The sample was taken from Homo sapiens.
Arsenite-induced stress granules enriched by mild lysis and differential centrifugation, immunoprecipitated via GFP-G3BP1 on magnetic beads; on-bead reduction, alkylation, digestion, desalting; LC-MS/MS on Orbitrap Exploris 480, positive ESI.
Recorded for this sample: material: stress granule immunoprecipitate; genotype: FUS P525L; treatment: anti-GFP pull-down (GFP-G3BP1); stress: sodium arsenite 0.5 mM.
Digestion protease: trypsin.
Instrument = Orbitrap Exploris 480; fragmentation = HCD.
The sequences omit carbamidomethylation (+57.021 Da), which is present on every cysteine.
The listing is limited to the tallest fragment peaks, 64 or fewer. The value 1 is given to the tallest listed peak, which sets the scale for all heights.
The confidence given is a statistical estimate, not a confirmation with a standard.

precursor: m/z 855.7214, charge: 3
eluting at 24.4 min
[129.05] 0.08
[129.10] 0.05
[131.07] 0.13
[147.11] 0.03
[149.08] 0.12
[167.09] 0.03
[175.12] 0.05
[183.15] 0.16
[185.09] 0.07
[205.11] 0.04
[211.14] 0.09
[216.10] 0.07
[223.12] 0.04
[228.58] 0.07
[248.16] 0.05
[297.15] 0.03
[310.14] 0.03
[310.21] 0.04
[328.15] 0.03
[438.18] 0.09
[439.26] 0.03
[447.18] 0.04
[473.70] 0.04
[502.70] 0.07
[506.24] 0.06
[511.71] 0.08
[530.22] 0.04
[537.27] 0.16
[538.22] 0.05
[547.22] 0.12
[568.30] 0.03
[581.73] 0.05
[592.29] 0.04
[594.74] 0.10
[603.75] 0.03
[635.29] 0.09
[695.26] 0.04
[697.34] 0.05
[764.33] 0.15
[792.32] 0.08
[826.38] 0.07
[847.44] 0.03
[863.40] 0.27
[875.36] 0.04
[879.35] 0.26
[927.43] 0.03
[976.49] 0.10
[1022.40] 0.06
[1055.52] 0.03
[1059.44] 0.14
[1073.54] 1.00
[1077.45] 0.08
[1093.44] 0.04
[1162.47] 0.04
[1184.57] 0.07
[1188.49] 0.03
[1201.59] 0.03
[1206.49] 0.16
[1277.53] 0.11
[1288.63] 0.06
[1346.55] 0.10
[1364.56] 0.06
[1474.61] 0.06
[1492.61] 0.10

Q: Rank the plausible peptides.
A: [+42.0106]-AAPEEHDSPTEASQPIVEEEETK, secure

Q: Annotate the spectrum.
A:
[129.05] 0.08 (unknown)
[129.10] 0.05 (y(1)-18)
[131.07] 0.13 (unknown)
[147.11] 0.03 (y(1))
[149.08] 0.12 (unknown)
[167.09] 0.03 (unknown)
[175.12] 0.05 (unknown)
[183.15] 0.16 (int PI-28)
[185.09] 0.07 (b(2))
[205.11] 0.04 (unknown)
[211.14] 0.09 (int PI)
[216.10] 0.07 (int SQ)
[223.12] 0.04 (unknown)
[228.58] 0.07 (unknown)
[248.16] 0.05 (y(2))
[297.15] 0.03 (unknown)
[310.14] 0.03 (int PTE-18)
[310.21] 0.04 (int PIV)
[328.15] 0.03 (int PTE)
[438.18] 0.09 (unknown)
[439.26] 0.03 (int PIVE)
[447.18] 0.04 (unknown)
[473.70] 0.04 (unknown)
[502.70] 0.07 (unknown)
[506.24] 0.06 (y(4))
[511.71] 0.08 (unknown)
[530.22] 0.04 (b(10)-18^2)
[537.27] 0.16 (y(9)^2)
[538.22] 0.05 (unknown)
[547.22] 0.12 (unknown)
[568.30] 0.03 (int PIVEE)
[581.73] 0.05 (unknown)
[592.29] 0.04 (y(10)-18^2)
[594.74] 0.10 (b(11)-18^2)
[603.75] 0.03 (b(11)^2)
[635.29] 0.09 (y(5))
[695.26] 0.04 (int PEEHDS)
[697.34] 0.05 (int PIVEEE)
[764.33] 0.15 (y(6))
[792.32] 0.08 (b(7))
[826.38] 0.07 (unknown)
[847.44] 0.03 (unknown)
[863.40] 0.27 (y(7))
[875.36] 0.04 (unknown)
[879.35] 0.26 (b(8))
[927.43] 0.03 (unknown)
[976.49] 0.10 (y(8))
[1022.40] 0.06 (unknown)
[1055.52] 0.03 (y(9)-18)
[1059.44] 0.14 (b(10)-18)
[1073.54] 1.00 (y(9))
[1077.45] 0.08 (b(10))
[1093.44] 0.04 (unknown)
[1162.47] 0.04 (unknown)
[1184.57] 0.07 (y(10)-17)
[1188.49] 0.03 (b(11)-18)
[1201.59] 0.03 (y(10))
[1206.49] 0.16 (b(11))
[1277.53] 0.11 (b(12))
[1288.63] 0.06 (y(11))
[1346.55] 0.10 (b(13)-18)
[1364.56] 0.06 (b(13))
[1474.61] 0.06 (b(14)-18)
[1492.61] 0.10 (b(14))

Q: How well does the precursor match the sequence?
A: +0.8 ppm, based on a calculated m/z of 855.7207.

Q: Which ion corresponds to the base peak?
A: m/z 1073.54 is labelled y(9), which refers to the last 9 residues (PIVEEEETK), charge 1+.

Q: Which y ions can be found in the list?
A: y1, y2, y4, y5, y6, y7, y8, y9, y10 and y11.

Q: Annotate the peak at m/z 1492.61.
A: The peak at m/z 1492.61 belongs to b(14), i.e. the first 14 residues (AAPEEHDSPTEASQ), charge 1+.